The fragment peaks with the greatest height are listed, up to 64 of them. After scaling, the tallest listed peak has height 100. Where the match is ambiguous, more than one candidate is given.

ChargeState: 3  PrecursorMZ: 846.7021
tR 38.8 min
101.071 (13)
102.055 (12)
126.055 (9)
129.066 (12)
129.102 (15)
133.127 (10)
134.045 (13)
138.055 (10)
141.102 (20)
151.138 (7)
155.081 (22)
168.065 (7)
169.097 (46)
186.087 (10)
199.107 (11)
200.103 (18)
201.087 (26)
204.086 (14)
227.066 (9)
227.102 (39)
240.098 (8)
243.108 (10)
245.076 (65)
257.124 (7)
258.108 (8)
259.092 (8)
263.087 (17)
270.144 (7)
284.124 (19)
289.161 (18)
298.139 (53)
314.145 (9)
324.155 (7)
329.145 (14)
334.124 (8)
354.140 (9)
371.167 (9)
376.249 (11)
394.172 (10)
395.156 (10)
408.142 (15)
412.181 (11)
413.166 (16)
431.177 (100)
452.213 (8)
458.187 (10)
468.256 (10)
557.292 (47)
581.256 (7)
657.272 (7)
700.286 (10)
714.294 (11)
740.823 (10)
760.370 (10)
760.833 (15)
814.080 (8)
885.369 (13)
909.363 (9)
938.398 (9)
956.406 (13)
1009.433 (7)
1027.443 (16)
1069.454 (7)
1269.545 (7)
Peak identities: a2 101.071, E immonium 102.055, b2 129.066, y1 134.045, int AGG 186.087, b3 200.103, int GAE-18 240.098, int GGQ 243.108, y2-18 245.076, int GQA 257.124, int GAE 258.108, y2 263.087, int GPE 284.124, int EPA 298.139, int QGQ 314.145, int PEP 324.155, b4 329.145, y3 334.124, int GQGQ 371.167, int EQGP 412.181, y4-18 413.166, y4 431.177, b5 458.187, y6 657.272, b8 700.286, y7 714.294, b10 885.369, b11-18 938.398, b11 956.406, b12-18 1009.433, b12 1027.443, b15 1269.545
Match: AGAEEGGQGQAAGGQQVAEQGPEPAED
Certainty: 99%
PTMs: none; Calculated monoisotopic mass: 2537.0902 Da; Explained intensity: 54%; Protein match: Unconventional myosin-IXb (MYO9B, Q13459); Protein's organism: Homo sapiens; Observed mass: 2537.084 Da

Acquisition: Sample species: Homo sapiens. Experimental condition: material: T lymphocyte nuclei; extract: TiO2 phosphopeptide enrichment; silac mix: resting vs IL-2 stimulated 5 min. The experiment used HCD for fragmentation.